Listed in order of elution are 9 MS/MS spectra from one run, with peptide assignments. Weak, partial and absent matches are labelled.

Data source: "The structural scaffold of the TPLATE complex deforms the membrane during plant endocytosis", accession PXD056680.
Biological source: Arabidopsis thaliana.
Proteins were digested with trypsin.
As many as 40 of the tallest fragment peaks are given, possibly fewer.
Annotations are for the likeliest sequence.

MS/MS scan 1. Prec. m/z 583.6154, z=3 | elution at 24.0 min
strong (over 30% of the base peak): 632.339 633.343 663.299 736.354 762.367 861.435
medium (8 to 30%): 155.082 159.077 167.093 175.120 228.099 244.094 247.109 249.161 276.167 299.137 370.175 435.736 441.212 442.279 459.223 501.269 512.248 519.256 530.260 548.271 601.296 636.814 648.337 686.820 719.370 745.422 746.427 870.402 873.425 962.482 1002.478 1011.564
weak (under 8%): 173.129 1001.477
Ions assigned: y(5) at 548.27; y(6) +D at 663.30; y(7) +V at 762.37; y(8) +V at 861.44; y(9) +T at 962.48; b(2) +AS at 159.08; b(6) at 459.22; b(7) +A at 530.26; b(8) +A at 601.30; y(13)-H2O++ at 636.81; b(3)-H2O at 228.10; b(4)-H2O at 299.14; b(5)-H2O at 370.18; b(6)-H2O at 441.21; b(7)-H2O at 512.25; b(11)-H2O at 870.40
Plausible peptides:
  ASSAAAAAN(+0.98)ATVVDSNAEK (95%)
Explained intensity: 48%

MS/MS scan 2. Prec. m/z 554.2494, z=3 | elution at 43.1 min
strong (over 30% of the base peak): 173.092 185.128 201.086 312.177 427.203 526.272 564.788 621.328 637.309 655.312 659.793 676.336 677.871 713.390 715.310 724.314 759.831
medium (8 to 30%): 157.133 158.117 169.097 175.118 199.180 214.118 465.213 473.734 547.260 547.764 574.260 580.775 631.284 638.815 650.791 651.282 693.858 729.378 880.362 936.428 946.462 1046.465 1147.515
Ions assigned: y(1) +R at 175.12; y(2) +H at 312.18; y(3) +D at 427.20; y(4) +V at 526.27; y(5) +E at 655.31; y(8) +D(-18.01)FF at 1046.47; y(9) +T at 1147.52; y(9)++ at 574.26; y(10)++ +N at 631.28; y(11)++ +G at 659.79; y(12)++ +E at 724.31; y(13)++ +A at 759.83; b(3) +AAA at 214.12; y(5)-H2O at 637.31; y(11)-H2O++ at 650.79; y(11)-NH3++ at 651.28; y(12)-H2O++ at 715.31; internal AE-CO at 173.09; internal AE at 201.09
Plausible peptides:
  AAAEGNTD(-18.01)FFEVDHR (80%)
  anything else (20%)

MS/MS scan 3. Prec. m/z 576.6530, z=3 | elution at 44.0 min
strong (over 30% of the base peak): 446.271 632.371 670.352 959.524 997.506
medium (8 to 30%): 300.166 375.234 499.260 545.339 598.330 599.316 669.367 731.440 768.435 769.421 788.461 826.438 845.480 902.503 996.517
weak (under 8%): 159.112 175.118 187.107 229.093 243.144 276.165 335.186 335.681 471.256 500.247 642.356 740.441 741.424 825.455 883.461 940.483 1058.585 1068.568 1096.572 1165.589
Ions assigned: y(1) +R at 175.12; y(2) +T at 276.17; y(3) +V at 375.23; y(4) +A at 446.27; y(5) +V at 545.34; y(6) +S at 632.37; y(7) +V at 731.44; y(8) +G at 788.46; y(9) +G at 845.48; y(10) +G at 902.50; y(11) +G at 959.52; y(12) +V at 1058.59; b(4) at 500.25; b(5) +V at 599.32; b(6) +A at 670.35; b(6)++ at 335.68; b(7) +V at 769.42; b(8) +G at 826.44; b(9) +G at 883.46; b(10) +G at 940.48; b(11) +G at 997.51; b(11)++ at 499.26; b(12) +V at 1096.57; y(11)-H2O++ at 471.26; b(13)-H2O at 1165.59; a(6) at 642.36; a(7) at 741.42; internal VS-CO at 159.11; internal VS at 187.11; internal GGGG at 229.09
Plausible peptides:
  RVN(+0.98)EVAVGGGGVSVAVTR (95%)
Explained intensity: 82%

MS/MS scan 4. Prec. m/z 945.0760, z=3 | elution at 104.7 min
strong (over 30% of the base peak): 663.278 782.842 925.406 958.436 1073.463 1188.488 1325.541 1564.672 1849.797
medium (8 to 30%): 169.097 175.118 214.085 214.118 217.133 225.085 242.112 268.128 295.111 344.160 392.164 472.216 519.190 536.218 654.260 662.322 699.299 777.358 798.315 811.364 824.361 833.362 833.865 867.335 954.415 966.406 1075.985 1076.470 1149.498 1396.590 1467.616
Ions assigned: y(1) +R at 175.12; y(7) at 811.36; y(8) +F at 958.44; y(9) +D at 1073.46; y(10) +D at 1188.49; y(11) +H at 1325.54; y(11)++ at 663.28; y(12) +A at 1396.59; y(13) +A at 1467.62; y(14) +P at 1564.67; y(14)++ at 782.84; y(15)++ +T at 833.36; y(17) +PS at 1849.80; y(17)++ at 925.41; y(20)++ +DSV at 1075.99; y(21)++ +F at 1149.50; b(2) +(+57.02)-SP at 242.11; b(4) +FM(+15.99) at 536.22; b(6) +FD at 798.32; y(15)-H2O++ at 824.36; b(4)-CH4SO at 472.22; b(7)-H2O at 867.34; b(8)-H2O at 966.41; a(2) at 214.12; internal PA at 169.10; internal FM(+15.99) at 295.11; internal PFM(+15.99) at 392.16; internal PFM(+15.99)FD at 654.26; y(15)++ 13C at 833.87
Plausible peptides:
  (+57.02)-SPFM(+15.99)FDSVPSTPAAHDDFSNNSFSR (65%)
  anything else (35%)

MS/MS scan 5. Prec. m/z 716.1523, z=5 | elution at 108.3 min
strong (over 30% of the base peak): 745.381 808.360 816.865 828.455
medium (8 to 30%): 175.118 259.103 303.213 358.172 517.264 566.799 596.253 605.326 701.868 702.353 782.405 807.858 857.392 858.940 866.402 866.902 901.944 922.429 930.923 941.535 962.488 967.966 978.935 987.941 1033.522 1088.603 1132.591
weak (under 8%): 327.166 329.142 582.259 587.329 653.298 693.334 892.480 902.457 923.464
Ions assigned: y(1) +R at 175.12; y(2) +K at 303.21; y(8) at 962.49; y(9) +A at 1033.52; y(9)++ at 517.26; y(10) +V at 1132.59; y(10)++ at 566.80; y(13)++ +GNV at 701.87; y(14)++ +S at 745.38; y(16)++ +NI at 858.94; y(17)++ +E at 923.46; b(3) +(+57.02)-EAA at 329.14; b(11)++ at 596.25; b(15)++ at 816.87; b(16)++ +V at 866.40; b(17)++ +E at 930.92; b(18)++ +N at 987.94; b(15)-H2O++ at 807.86; b(16)-H2O++ at 857.39; b(18)-H2O++ at 978.94; internal SGN at 259.10; internal SGNV at 358.17; b(15)-H2O++ 13C at 808.36; b(16)++ 13C at 866.90
Plausible peptides:
  (+57.02)-EAAGISHEDSHIVNDVENISGNVVASNETLDKR (25%)
  EAAGISH(+57.02)EDSHIVNDVENISGNVVASNETLDKR (5%)
  EAAGISHEDSH(+57.02)IVNDVENISGNVVASNETLDKR (5%)
  anything else (65%)
Localization is not certain.

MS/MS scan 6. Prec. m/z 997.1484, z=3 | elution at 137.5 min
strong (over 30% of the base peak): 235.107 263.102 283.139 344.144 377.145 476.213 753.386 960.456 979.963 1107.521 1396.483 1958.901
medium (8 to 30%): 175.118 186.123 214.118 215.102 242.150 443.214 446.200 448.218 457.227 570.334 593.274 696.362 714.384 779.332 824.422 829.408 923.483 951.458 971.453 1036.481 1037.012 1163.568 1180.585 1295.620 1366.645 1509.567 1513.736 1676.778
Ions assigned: y(6) at 753.39; y(7) +A at 824.42; y(8) +V at 923.48; y(10) +QE at 1180.59; y(11) +D at 1295.62; y(12) +A at 1366.65; y(13) +F at 1513.74; y(14) +Y at 1676.78; y(17) +PGQ at 1958.90; y(17)++ at 979.96; b(2) +DF at 263.10; b(3) +N at 377.15; b(4) +V at 476.21; y(10)-NH3 at 1163.57; y(17)-NH3++ at 971.45; a(2) at 235.11; a(4) at 448.22; internal NV-CO at 186.12; internal NV at 214.12; internal VD at 215.10; internal PGQ at 283.14; internal DVE at 344.14; internal VDVE at 443.21; internal PGQY at 446.20; internal DVEI at 457.23; internal PGQYF at 593.27
Plausible peptides:
  DFNVVDVEIPGQYFADQEVAPDH(+57.02)TVK (35%)
  anything else (65%)

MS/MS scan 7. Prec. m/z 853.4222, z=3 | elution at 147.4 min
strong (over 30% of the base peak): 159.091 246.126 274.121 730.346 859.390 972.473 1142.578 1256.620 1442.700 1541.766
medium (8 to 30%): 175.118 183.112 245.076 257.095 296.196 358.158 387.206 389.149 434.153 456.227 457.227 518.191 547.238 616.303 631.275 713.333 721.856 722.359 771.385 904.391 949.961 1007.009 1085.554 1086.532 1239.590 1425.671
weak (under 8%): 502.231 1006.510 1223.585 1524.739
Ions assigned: y(1) +R at 175.12; y(5) at 616.30; y(6) +N at 730.35; y(7) +E at 859.39; y(8) +L at 972.47; y(9) +L at 1085.55; y(10) +G at 1142.58; y(11) +N at 1256.62; y(12) +W at 1442.70; y(12)++ at 721.86; y(13) +V at 1541.77; y(13)++ at 771.39; y(16)++ +DEI at 949.96; y(17)++ +L at 1006.51; y(18)++ +C(+57.02) at 1086.53; b(2) +IC(+57.02) at 274.12; b(3) +L at 387.21; b(4) +C(+57.02) at 547.24; b(7) +LDE at 904.39; y(11)-NH3 at 1239.59; y(12)-NH3 at 1425.67; y(13)-NH3 at 1524.74; a(2) at 246.13; internal DE at 245.08; internal LDE at 358.16; internal C(+57.02)LD at 389.15; internal C(+57.02)LC(+57.02) at 434.15; internal DEIV at 457.23; internal LC(+57.02)LD at 502.23; internal C(+57.02)LDE at 518.19; imm(W) at 159.09; y(12)++ 13C at 722.36; y(17)++ 13C at 1007.01
Plausible peptides:
  IC(+57.02)LC(+57.02)LDEIVWNGLLENTD(-18.01)KDR (35%)
  IC(+57.02)LC(+57.02)LDEIVWNGLLENTDKD(-18.01)R (35%)
  IC(+57.02)LC(+57.02)LDEIVWNGLLENT(-18.01)DKDR (15%)
Localization is not certain.

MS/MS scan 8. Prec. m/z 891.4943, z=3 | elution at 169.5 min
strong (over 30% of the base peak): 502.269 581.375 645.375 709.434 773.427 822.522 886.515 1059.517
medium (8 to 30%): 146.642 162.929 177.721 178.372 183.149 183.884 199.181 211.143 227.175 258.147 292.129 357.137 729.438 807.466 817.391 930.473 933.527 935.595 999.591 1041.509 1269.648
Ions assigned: y(5) at 645.38; y(6) +Q at 773.43; y(7) +L at 886.52; y(8) +L at 999.59; y(13)++ at 807.47; b(8) at 817.39; b(9) +L at 930.47; b(10) +E at 1059.52; b(12) +PL at 1269.65; y(5)-CH4SO at 581.38; y(6)-CH4SO at 709.43; y(8)-CH4SO at 935.60; b(4)-H2O at 357.14; b(10)-H2O at 1041.51; internal PL-CO at 183.15; internal LL-CO at 199.18; internal PL at 211.14; internal LL at 227.18; internal YQ at 292.13
Plausible peptides:
  TGSEVTELLEPLYQLLLQPLIM(+15.99)R (90%)
Explained intensity: 74%

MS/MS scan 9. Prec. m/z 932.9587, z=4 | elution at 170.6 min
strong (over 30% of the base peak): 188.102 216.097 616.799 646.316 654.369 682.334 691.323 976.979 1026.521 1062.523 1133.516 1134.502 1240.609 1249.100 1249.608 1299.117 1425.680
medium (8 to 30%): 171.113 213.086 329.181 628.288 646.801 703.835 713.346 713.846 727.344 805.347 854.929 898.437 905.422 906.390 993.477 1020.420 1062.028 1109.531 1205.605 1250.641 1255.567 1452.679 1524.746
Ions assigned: y(5) at 654.37; y(8) +HSD at 993.48; y(10) +FD at 1255.57; y(10)++ at 628.29; y(12) +GL at 1425.68; y(12)++ at 713.35; y(13) +V at 1524.75; y(15)++ +AL at 854.93; y(17)++ +ED at 976.98; y(18)++ +V at 1026.52; y(19)++ +A at 1062.03; y(22)++ +SSL at 1205.61; y(23)++ +S at 1249.10; b(2) +(+57.02)-SA at 216.10; b(3) +I at 329.18; b(6) +SET at 646.32; b(8) +ME at 906.39; b(9) +N at 1020.42; b(10) +L at 1133.52; y(23)-NH3++ at 1240.61; a(2) at 188.10; internal AV at 171.11; y(12)++ 13C at 713.85; y(19)++ 13C at 1062.52; y(23)++ 13C at 1249.61
Plausible peptides:
  (+57.02)-SAISETMENLVSSSLAVEDALVGLFDHSDHTLQR (70%)
  anything else (30%)